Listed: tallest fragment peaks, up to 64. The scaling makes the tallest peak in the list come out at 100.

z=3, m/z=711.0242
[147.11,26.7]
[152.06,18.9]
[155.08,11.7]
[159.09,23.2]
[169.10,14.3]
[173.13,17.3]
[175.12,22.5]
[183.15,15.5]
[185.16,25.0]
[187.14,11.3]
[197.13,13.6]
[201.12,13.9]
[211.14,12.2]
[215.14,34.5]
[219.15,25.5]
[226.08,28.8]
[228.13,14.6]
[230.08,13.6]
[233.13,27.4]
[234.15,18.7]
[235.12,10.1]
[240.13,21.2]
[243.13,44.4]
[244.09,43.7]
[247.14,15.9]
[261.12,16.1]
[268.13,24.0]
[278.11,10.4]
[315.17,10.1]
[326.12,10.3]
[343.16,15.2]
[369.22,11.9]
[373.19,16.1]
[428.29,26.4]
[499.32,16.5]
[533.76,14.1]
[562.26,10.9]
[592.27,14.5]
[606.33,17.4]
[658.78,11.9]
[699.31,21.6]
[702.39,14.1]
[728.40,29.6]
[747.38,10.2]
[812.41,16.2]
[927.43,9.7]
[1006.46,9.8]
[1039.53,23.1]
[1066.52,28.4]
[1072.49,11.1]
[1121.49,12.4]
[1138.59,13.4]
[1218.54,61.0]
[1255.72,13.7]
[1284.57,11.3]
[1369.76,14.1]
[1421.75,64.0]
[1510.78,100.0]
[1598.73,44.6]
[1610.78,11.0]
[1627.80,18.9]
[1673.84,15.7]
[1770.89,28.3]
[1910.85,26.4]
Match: SSSVPYPFQVNLLHNSEGR, very strong, 99%
Modified residues: none | Elemental formula: C94H143N27O30 | Calculated mass: 2130.0494 Da | Precursor mass error: +0.6 ppm | Matched intensity: 24% | Backbone bonds with an ion: 8 of 18 | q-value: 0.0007 | Protein: Rho guanine nucleotide exchange factor 16 (Arhgef16, Q3U5C8) | Position in protein: 580-598 | Observed mass: 2130.051 Da
Interpreted peaks:
[147.11,26.7] ?
[152.06,18.9] ?
[155.08,11.7] ?
[159.09,23.2] ?
[169.10,14.3] ?
[173.13,17.3] ?
[175.12,22.5] y1
[183.15,15.5] ?
[185.16,25.0] ?
[187.14,11.3] ?
[197.13,13.6] ?
[201.12,13.9] ?
[211.14,12.2] ?
[215.14,34.5] ?
[219.15,25.5] ?
[226.08,28.8] ?
[228.13,14.6] ?
[230.08,13.6] ?
[233.13,27.4] ?
[234.15,18.7] ?
[235.12,10.1] ?
[240.13,21.2] ?
[243.13,44.4] ?
[244.09,43.7] b3-H2O
[247.14,15.9] ?
[261.12,16.1] ?
[268.13,24.0] ?
[278.11,10.4] ?
[315.17,10.1] ?
[326.12,10.3] ?
[343.16,15.2] b4-H2O
[369.22,11.9] ?
[373.19,16.1] internal PFQ
[428.29,26.4] ?
[499.32,16.5] ?
[533.76,14.1] ?
[562.26,10.9] y5
[592.27,14.5] ?
[606.33,17.4] ?
[658.78,11.9] ?
[699.31,21.6] y6
[702.39,14.1] ?
[728.40,29.6] ?
[747.38,10.2] y13-NH3²⁺
[812.41,16.2] ?
[927.43,9.7] ?
[1006.46,9.8] ?
[1039.53,23.1] y9
[1066.52,28.4] ?
[1072.49,11.1] ?
[1121.49,12.4] ?
[1138.59,13.4] y10
[1218.54,61.0] ?
[1255.72,13.7] ?
[1284.57,11.3] ?
[1369.76,14.1] ?
[1421.75,64.0] ?
[1510.78,100.0] y13
[1598.73,44.6] ?
[1610.78,11.0] ?
[1627.80,18.9] ?
[1673.84,15.7] y14
[1770.89,28.3] b16
[1910.85,26.4] ?

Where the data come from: Species of origin: Mus musculus. Sample details: strain: NOD; material: pancreatic islets. The digest was prepared with trypsin. The data come from timsTOF. The software merged each recognised isotope cluster into one peak at charge 1.